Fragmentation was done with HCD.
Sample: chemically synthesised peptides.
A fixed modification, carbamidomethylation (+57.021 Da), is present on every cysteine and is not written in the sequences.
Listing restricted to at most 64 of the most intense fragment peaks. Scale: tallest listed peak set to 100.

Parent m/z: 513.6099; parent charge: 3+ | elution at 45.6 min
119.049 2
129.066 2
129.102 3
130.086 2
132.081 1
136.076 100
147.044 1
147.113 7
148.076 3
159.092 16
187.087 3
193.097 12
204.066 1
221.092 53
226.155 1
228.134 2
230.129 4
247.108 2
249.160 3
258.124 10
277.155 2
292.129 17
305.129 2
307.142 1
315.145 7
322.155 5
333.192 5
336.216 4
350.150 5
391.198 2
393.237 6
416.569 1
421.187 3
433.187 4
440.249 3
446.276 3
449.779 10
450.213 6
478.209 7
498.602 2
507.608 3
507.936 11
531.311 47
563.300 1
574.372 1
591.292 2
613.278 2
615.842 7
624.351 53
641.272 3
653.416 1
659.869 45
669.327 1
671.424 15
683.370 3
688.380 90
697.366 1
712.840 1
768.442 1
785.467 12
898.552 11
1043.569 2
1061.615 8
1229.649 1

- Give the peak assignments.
  129.066 → GA internal
129.102 → y1-H2O
130.086 → y1-NH3
136.076 → imm. Y
147.113 → y1
159.092 → imm. W
193.097 → a2
221.092 → b2
226.155 → PK internal
228.134 → LN internal
230.129 → AW-CO internal
249.160 → YL-CO internal
258.124 → AW internal
277.155 → YL internal
292.129 → b3
315.145 → GAW internal
322.155 → WY-CO internal
333.192 → y2
336.216 → y5++
350.150 → WY internal
391.198 → YLN internal
393.237 → y6++
416.569 → y9+++
421.187 → AWY internal
440.249 → y10+++
446.276 → y3
449.779 → y7++
450.213 → a4
478.209 → b4
507.608 → p-H2O+++
507.936 → p-NH3+++
531.311 → y8++
574.372 → y4
613.278 → a5
615.842 → y9-NH3++
624.351 → y9++
641.272 → b5
659.869 → y10++
671.424 → y5
688.380 → y11++
768.442 → y6-NH3
785.467 → y6
898.552 → y7
1061.615 → y8

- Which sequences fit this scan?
  YGAWYLNPKLWK
Match probability: 99%